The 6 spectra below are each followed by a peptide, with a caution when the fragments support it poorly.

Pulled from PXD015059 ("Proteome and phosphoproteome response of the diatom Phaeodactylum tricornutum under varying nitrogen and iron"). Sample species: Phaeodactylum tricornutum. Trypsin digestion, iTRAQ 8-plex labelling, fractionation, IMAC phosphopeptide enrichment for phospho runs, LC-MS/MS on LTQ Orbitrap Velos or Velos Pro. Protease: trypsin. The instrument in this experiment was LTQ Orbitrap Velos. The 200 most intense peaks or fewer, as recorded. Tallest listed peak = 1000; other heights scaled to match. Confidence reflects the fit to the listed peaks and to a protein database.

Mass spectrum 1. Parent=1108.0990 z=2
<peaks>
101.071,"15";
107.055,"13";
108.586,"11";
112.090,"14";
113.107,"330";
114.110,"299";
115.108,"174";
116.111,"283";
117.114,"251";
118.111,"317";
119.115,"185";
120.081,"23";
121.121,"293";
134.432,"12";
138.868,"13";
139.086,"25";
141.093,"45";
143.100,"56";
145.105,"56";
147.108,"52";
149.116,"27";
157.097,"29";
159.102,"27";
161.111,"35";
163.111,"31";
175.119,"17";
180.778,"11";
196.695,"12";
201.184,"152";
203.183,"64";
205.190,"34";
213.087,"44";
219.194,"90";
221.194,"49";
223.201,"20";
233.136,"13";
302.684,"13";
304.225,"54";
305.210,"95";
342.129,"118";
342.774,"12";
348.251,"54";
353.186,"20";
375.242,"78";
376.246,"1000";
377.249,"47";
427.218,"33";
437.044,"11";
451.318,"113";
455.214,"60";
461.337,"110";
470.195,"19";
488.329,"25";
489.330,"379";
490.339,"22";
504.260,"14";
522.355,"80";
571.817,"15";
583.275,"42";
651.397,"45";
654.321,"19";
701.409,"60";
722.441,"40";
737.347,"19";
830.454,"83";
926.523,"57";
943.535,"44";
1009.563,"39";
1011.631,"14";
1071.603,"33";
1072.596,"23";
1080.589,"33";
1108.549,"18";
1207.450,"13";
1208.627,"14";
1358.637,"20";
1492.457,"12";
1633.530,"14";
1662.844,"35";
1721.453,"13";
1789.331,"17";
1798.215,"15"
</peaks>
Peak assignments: 101.071 (immonium Q); 113.107 (reporter ion); 114.110 (reporter ion); 115.108 (reporter ion); 116.111 (reporter ion); 117.114 (reporter ion); 118.111 (reporter ion); 119.115 (reporter ion); 121.121 (reporter ion); 213.087 (internal PD); 305.210 (intact tag); 342.129 (internal PDE); 348.251 (a1); 376.246 (b1); 377.249 (b1+i); 451.318 (y1); 455.214 (internal IPDE); 461.337 (a2); 489.330 (b2); 522.355 (y2); 583.275 (internal PDEIQ); 651.397 (y3); 701.409 (b4); 722.441 (y4); 830.454 (b5); 926.523 (y6); 943.535 (b6); 1009.563 (y7-CH4SO); 1071.603 (b7)
Best candidate: (+304.21)-AIPDEIQAM(+15.99)GFAEAK(+304.21) (0.99)
Molecular formula: C84[13C]14H159N23[15N]2O30S | Measured neutral mass: 2214.183 Da

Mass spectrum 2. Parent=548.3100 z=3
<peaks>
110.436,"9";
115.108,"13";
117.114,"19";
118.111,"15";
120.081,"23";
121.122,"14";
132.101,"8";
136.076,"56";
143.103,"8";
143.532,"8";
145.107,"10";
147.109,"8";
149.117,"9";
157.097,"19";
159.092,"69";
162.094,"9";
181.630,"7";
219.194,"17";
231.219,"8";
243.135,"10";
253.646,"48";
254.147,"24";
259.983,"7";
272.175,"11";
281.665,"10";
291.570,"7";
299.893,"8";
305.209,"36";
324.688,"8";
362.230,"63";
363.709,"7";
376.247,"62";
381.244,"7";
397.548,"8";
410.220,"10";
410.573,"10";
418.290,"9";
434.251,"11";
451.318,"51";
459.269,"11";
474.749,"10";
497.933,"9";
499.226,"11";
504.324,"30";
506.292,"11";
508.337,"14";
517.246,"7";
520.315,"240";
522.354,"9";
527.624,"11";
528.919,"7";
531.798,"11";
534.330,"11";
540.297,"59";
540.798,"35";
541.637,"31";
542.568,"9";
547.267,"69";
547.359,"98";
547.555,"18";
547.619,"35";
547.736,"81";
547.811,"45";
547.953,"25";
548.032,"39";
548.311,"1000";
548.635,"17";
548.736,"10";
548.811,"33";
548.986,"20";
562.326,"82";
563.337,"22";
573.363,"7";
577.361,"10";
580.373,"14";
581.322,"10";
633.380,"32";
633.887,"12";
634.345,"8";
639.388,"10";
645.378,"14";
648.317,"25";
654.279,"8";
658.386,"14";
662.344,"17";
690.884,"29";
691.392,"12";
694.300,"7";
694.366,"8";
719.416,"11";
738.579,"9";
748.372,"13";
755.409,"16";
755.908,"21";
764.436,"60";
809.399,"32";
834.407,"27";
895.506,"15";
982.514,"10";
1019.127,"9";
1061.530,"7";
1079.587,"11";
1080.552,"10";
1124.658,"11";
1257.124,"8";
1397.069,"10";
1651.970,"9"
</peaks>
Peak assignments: 115.108 (reporter ion); 117.114 (reporter ion); 118.111 (reporter ion); 121.122 (reporter ion); 132.101 (y1); 159.092 (immonium W); 243.135 (y2-H2O); 305.209 (intact tag); 376.247 (b1); 534.330 (a2); 540.297 (y7(2+)); 540.798 (y7(2+)+i); 541.637 (parent-H2O(3+)); 562.326 (b2); 633.380 (b6(2+)); 633.887 (b6(2+)+i); 690.884 (b7(2+)); 691.392 (b7(2+)+i); 755.409 (b8(2+)); 755.908 (b8(2+)+i); 895.506 (y5); 982.514 (y6); 1079.587 (y7)
Best candidate: (+304.21)-AWPSSK(+304.21)DEL at M+2 (0.98)
Molecular formula: C60[13C]14H117N17[15N]2O22 | Measured neutral mass: 1641.908 Da (M+2 peak)

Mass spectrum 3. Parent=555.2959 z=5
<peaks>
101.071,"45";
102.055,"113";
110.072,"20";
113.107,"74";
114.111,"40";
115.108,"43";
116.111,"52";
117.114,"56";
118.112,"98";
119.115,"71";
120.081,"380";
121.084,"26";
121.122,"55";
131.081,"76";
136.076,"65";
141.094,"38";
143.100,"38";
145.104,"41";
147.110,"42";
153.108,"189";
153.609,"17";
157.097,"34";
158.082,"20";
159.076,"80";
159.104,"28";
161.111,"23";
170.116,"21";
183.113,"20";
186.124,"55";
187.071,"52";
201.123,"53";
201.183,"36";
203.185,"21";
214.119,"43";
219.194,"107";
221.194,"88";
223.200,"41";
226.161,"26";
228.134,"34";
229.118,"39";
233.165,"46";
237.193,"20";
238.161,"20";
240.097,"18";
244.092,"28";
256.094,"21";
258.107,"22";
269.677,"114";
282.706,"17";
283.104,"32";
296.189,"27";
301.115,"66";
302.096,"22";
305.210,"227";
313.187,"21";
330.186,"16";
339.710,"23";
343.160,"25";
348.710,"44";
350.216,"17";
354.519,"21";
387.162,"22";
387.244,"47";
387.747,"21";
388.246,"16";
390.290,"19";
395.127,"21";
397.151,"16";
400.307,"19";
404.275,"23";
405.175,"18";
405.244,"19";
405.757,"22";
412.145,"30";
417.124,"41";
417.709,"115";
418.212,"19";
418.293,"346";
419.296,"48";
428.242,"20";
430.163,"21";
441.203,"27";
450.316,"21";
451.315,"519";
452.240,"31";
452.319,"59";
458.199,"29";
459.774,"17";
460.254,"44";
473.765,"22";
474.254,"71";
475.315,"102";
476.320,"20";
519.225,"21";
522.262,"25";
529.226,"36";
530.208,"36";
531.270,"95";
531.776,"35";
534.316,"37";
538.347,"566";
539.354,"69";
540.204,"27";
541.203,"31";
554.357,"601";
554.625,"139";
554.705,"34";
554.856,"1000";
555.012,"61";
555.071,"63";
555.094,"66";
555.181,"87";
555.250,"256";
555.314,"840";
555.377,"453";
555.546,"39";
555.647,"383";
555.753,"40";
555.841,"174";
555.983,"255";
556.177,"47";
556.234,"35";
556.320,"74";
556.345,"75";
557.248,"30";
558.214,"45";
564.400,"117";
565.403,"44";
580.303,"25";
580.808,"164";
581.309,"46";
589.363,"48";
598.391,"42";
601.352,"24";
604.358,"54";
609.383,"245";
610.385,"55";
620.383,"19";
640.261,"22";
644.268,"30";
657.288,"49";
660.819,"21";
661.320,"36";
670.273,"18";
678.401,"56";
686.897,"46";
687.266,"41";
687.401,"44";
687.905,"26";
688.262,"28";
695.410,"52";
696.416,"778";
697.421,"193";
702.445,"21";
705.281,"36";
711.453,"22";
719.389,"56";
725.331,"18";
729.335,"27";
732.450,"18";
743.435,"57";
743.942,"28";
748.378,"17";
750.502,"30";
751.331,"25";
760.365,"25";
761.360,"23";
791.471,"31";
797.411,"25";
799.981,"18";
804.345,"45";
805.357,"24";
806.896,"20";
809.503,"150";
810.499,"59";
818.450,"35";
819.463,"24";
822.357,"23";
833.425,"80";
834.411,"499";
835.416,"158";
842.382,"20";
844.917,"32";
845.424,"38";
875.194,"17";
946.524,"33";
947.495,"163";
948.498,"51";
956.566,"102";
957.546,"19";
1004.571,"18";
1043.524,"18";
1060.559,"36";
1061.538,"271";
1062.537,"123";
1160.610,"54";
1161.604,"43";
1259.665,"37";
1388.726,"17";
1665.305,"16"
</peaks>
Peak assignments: 101.071 (immonium Q); 102.055 (immonium E); 113.107 (reporter ion); 114.111 (reporter ion); 115.108 (reporter ion); 116.111 (reporter ion); 117.114 (reporter ion); 118.112 (reporter ion); 119.115 (reporter ion); 121.122 (reporter ion); 131.081 (internal SA-CO); 159.076 (internal SA); 183.113 (internal IS-H2O); 186.124 (internal NV-CO); 187.071 (internal GE); 201.123 (internal IS); 214.119 (internal NV); 226.161 (y1(2+)); 228.134 (internal IN); 229.118 (internal N(+0.98)I); 240.097 (internal EQ-H2O); 244.092 (internal NE); 258.107 (internal EQ); 269.677 (y2(2+)); 283.104 (internal EGN-H2O); 296.189 (y3-H2O(2+)); 301.115 (internal EGN); 302.096 (internal GED); 305.210 (intact tag); 313.187 (internal NVV); 339.710 (y4-H2O(2+)); 343.160 (internal N(+0.98)IN); 348.710 (y4(2+)); 387.162 (internal EQF-H2O); 405.175 (internal EQF); 417.124 (internal GEDN(+0.98)); 418.293 (b1); 419.296 (b1+i); 451.315 (y1); 452.319 (y1+i); 475.315 (b2); 476.320 (b2+i); 538.347 (y2); 539.354 (y2+i); 604.358 (b3); 609.383 (y3); 610.385 (y3+i); 678.401 (y4-H2O); 696.416 (y4); 697.421 (y4+i); 719.389 (b4); 748.378 (y11-H2O(2+)); 809.503 (y5); 810.499 (y5+i); 834.411 (b5); 835.416 (b5+i); 947.495 (b6); 948.498 (b6+i); 956.566 (y6); 1043.524 (b7-H2O); 1061.538 (b7); 1062.537 (b7+i); 1160.610 (b8); 1161.604 (b8+i); 1259.665 (b9); 1388.726 (b10)
Best candidate: (+304.21)-LGEDN(+0.98)INVVEGNEQFISASK(+304.21) (0.99)
Molecular formula: C106[13C]14H194N30[15N]2O42 | Measured neutral mass: 2771.443 Da

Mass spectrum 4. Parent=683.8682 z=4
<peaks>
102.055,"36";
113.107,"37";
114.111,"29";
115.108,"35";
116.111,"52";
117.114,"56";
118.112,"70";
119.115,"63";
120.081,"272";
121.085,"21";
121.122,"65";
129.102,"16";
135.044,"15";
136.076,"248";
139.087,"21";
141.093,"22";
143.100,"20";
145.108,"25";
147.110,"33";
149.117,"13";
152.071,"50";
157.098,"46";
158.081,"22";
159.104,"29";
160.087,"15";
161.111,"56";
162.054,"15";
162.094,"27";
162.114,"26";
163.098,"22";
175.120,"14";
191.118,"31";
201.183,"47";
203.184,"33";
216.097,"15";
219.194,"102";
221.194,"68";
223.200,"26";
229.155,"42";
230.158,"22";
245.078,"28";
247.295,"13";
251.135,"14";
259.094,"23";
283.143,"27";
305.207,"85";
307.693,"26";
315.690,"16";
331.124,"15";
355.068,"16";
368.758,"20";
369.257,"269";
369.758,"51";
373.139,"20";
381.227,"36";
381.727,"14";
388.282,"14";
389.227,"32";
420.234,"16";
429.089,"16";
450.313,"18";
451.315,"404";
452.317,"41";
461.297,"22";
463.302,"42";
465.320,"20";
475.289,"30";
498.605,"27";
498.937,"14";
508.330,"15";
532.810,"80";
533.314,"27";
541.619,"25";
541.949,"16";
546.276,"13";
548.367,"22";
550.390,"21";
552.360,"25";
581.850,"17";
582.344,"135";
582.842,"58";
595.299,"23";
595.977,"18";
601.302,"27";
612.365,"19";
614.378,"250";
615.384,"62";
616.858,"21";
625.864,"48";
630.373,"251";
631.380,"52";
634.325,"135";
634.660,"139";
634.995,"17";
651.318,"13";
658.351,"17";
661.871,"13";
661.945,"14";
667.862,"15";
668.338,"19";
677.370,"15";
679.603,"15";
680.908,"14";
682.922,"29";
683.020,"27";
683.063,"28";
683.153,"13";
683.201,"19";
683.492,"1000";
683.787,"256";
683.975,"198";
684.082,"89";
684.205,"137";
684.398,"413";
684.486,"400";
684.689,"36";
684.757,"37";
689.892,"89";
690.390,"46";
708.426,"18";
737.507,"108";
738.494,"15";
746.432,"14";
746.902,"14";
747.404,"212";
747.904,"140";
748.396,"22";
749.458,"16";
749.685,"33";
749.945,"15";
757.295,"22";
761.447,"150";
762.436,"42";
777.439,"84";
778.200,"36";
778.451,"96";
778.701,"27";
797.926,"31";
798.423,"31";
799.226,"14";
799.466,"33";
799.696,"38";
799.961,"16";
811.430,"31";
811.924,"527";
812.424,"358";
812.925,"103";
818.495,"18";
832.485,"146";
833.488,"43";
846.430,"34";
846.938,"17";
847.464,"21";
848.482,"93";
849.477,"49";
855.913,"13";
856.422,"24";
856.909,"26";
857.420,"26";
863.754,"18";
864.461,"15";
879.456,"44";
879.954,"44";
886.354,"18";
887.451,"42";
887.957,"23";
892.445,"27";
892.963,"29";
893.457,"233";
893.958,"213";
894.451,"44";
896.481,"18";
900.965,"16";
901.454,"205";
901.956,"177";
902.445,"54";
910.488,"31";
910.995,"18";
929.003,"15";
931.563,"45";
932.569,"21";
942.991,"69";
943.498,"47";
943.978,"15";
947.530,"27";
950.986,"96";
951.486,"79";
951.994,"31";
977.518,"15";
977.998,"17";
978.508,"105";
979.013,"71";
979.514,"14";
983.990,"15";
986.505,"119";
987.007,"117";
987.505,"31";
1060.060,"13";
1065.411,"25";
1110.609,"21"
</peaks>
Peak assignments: nothing assigned
Best candidate: no confident match
Measured neutral mass: 2731.444 Da

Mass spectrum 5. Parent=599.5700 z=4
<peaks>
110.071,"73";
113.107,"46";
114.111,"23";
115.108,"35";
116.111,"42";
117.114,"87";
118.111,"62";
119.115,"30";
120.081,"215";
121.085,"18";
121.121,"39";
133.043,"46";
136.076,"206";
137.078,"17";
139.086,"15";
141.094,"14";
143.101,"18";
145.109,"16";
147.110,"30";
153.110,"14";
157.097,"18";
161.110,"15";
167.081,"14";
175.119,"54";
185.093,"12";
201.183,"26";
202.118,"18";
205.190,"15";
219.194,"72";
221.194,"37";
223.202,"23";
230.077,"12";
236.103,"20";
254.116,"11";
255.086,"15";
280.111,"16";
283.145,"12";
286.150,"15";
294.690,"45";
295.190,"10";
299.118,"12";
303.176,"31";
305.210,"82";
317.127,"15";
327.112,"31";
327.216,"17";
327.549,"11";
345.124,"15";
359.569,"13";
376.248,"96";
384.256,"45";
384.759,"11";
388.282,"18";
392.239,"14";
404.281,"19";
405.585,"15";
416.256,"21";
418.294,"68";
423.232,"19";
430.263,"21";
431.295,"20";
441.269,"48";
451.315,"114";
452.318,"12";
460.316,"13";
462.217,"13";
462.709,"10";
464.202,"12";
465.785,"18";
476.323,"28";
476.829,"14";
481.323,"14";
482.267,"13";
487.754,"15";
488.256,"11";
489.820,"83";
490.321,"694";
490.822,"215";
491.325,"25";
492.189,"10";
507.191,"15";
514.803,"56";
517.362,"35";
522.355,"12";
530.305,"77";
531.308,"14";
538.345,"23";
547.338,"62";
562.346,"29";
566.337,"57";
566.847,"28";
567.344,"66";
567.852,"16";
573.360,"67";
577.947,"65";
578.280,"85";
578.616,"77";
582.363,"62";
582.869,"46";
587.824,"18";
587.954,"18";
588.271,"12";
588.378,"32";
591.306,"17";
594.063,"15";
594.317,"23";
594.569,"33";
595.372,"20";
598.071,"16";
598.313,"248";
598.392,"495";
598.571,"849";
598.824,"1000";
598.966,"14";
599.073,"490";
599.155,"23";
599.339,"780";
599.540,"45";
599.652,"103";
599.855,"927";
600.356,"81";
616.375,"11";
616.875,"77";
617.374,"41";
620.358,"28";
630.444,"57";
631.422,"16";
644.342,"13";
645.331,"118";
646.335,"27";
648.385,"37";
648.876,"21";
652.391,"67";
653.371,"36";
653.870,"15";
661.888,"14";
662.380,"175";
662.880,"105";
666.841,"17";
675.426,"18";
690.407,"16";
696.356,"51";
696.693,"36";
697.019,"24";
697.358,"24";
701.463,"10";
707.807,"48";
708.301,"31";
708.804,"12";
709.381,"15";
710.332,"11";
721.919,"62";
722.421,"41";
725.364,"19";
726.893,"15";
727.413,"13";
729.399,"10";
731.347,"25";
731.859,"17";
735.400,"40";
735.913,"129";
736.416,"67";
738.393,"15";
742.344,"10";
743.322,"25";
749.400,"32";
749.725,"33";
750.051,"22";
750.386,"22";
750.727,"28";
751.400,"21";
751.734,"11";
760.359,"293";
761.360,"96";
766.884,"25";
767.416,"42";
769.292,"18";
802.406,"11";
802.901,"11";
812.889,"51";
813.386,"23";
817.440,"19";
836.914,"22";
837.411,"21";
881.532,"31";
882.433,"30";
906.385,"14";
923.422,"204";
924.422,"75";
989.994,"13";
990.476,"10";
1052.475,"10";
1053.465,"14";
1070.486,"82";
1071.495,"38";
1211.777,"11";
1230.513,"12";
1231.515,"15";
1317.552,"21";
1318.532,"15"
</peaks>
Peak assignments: 113.107 (reporter ion); 114.111 (reporter ion); 115.108 (reporter ion); 116.111 (reporter ion); 117.114 (reporter ion); 118.111 (reporter ion); 119.115 (reporter ion); 121.121 (reporter ion); 133.043 (immonium C(cam)); 136.076 (immonium Y); 137.078 (immonium Y+i); 157.097 (internal PS-CO); 167.081 (internal PS-H2O); 175.119 (y1); 185.093 (internal PS); 230.077 (internal DN); 286.150 (y2-NH3); 303.176 (y2); 305.210 (intact tag); 327.112 (internal PSC(+57.02)-H2O); 345.124 (internal PSC(+57.02)); 416.256 (y3); 418.294 (b1); 462.217 (y7(2+)); 481.323 (b3-H2O(2+)); 490.321 (b3(2+)); 490.822 (b3(2+)+i); 491.325 (b3(2+)+2i); 492.189 (internal PSC(+57.02)F); 530.305 (y4); 531.308 (y4+i); 547.338 (b2); 562.346 (internal EK(+304.21)); 573.360 (b5-H2O(2+)); 582.363 (b5(2+)); 582.869 (b5(2+)+i); 594.569 (parent-H2O(4+)); 645.331 (y5); 646.335 (y5+i); 653.371 (b6-H2O(2+)); 653.870 (b6-H2O(2+)+i); 662.380 (b6(2+)); 662.880 (b6(2+)+i); 707.807 (y11(2+)); 727.413 (b7-NH3(2+)); 735.913 (b7(2+)); 736.416 (b7(2+)+i); 742.344 (y6-H2O); 743.322 (y6-NH3); 760.359 (y6); 761.360 (y6+i); 817.440 (b8(2+)); 906.385 (y7-NH3); 923.422 (y7); 924.422 (y7+i); 1052.475 (y8-H2O); 1053.465 (y8-NH3); 1070.486 (y8); 1071.495 (y8+i); 1230.513 (y9); 1231.515 (y9+i); 1317.552 (y10)
Best candidate: (+304.21)-IEK(+304.21)PSC(+57.02)FYDDNLQR at M+2 (0.99)
Molecular formula: C91[13C]14H165N27[15N]2O32S | Measured neutral mass: 2394.251 Da (M+2 peak)

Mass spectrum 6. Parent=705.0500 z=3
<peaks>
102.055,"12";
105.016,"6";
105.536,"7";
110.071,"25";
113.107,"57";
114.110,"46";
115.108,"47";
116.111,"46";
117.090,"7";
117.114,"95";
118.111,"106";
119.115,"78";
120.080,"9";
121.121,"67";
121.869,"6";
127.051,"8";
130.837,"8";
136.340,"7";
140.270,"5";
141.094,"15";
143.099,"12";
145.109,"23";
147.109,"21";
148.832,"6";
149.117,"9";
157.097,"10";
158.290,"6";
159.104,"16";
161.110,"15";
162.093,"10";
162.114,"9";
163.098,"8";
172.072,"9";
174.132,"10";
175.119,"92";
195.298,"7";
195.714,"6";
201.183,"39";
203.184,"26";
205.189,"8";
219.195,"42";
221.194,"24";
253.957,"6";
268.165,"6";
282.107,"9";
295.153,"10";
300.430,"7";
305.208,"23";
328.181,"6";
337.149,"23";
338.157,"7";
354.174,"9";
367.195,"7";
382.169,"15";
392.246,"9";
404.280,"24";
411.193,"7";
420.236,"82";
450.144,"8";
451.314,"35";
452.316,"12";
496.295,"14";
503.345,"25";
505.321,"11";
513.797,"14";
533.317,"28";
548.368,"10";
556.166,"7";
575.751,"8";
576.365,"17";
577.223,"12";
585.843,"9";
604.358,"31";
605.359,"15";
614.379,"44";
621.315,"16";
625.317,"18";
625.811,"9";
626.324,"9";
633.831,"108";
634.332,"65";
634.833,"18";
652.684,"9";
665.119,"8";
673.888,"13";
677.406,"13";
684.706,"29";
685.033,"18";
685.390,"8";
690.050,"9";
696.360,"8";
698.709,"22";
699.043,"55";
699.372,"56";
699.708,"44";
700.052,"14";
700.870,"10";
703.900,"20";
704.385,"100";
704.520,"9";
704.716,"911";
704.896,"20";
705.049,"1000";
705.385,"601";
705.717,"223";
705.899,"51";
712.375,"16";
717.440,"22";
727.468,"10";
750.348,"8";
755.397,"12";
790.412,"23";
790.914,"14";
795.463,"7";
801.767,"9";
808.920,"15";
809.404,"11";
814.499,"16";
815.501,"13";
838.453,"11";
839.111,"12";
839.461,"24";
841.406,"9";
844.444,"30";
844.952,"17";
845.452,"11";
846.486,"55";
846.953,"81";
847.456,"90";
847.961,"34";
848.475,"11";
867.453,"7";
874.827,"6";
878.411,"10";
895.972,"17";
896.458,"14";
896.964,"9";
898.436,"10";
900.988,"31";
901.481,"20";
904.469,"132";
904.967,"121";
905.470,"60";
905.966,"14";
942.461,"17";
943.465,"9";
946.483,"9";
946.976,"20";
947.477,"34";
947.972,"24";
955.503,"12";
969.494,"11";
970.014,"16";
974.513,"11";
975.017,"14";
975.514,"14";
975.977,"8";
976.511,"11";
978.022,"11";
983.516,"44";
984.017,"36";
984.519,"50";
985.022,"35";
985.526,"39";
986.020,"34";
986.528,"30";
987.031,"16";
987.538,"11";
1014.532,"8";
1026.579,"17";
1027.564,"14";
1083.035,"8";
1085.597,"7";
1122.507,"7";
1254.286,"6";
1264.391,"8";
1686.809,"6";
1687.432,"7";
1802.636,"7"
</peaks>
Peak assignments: 102.055 (immonium E); 110.071 (immonium H); 113.107 (reporter ion); 114.110 (reporter ion); 115.108 (reporter ion); 116.111 (reporter ion); 117.114 (reporter ion); 118.111 (reporter ion); 119.115 (reporter ion); 121.121 (reporter ion); 175.119 (y1); 295.153 (y2-NH3); 392.246 (a1); 420.236 (b1); 496.295 (y4); 505.321 (a2); 533.317 (b2); 576.365 (a3); 585.843 (b8(2+)); 604.358 (b3); 605.359 (b3+i); 625.317 (y11-NH3(2+)); 633.831 (y11(2+)); 634.332 (y11(2+)+i); 634.833 (y11(2+)+2i); 698.709 (parent-H2O(3+)); 699.043 (parent-NH3(3+)); 699.372 (parent-NH3(3+)+i); 699.708 (parent-NH3(3+)+2i); 704.716 (parent(3+)); 705.049 (parent(3+)+i); 705.385 (parent(3+)+2i); 705.717 (parent(3+)+3i); 712.375 (y6); 717.440 (b4); 790.412 (y14(2+)); 790.914 (y14(2+)+i); 808.920 (b12(2+)); 838.453 (y15-NH3(2+)); 841.406 (y7); 844.444 (b13(2+)); 844.952 (b13(2+)+i); 845.452 (b13(2+)+2i); 846.486 (b5); 846.953 (y15(2+)); 847.456 (y15(2+)+i); 847.961 (y15(2+)+2i); 900.988 (b14(2+)); 942.461 (y8); 943.465 (y8+i)
Best candidate: (+304.21)-DLALEPARTESEALHR at M+1 (0.99)
Molecular formula: C83[13C]7H150N27[15N]O30 | Measured neutral mass: 2112.128 Da (M+1 peak)